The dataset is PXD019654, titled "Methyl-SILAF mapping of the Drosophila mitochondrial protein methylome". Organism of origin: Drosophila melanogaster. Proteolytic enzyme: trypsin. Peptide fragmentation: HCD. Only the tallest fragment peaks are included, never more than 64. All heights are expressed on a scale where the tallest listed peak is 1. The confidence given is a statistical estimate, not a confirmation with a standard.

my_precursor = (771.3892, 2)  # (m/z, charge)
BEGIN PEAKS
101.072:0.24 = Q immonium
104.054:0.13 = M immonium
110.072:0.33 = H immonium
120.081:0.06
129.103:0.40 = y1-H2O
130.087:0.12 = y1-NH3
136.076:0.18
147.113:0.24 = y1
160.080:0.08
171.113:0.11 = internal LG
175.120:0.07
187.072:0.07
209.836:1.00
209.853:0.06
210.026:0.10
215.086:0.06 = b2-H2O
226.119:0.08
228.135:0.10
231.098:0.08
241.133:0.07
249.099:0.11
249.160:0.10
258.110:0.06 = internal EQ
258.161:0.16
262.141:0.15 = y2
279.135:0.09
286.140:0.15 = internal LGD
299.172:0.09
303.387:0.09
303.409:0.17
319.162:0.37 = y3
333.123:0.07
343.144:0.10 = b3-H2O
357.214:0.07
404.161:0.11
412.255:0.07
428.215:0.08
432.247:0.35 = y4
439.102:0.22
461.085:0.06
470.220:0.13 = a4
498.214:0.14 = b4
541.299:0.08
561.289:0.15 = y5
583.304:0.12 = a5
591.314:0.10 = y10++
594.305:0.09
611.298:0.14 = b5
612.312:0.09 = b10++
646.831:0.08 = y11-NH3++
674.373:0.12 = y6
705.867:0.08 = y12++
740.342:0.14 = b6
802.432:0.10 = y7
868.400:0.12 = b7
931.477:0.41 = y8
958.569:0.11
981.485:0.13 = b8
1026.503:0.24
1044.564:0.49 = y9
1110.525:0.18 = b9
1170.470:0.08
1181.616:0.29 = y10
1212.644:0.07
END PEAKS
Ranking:
1) MTQHLEQLELGDK	0.99
Modifications: none | Calculated monoisotopic mass: 1540.7555 Da | Precursor mass error: +5.4 ppm | Stretches of unproven order: T2-Q3